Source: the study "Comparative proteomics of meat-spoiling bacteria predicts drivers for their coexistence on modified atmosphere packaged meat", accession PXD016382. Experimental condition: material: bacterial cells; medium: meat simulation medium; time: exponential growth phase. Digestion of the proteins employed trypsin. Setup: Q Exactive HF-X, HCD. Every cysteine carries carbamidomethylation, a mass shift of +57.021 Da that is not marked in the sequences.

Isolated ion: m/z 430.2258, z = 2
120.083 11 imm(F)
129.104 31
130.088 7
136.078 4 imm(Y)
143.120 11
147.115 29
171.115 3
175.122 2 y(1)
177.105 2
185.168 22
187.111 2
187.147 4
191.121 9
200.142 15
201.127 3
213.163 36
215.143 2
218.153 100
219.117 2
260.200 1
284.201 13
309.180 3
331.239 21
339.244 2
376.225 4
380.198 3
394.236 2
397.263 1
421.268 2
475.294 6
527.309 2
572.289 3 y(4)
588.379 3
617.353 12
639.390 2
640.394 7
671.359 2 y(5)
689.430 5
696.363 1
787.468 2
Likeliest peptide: TSVSFYR - fairly high
Theoretical neutral mass: 858.4236 Da
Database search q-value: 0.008
Source protein: Ribonuclease J (rnjA, A0A1D2KE14)
Location: 133-139
Taxon: Brochothrix thermosphacta
Measured neutral mass: 858.437 Da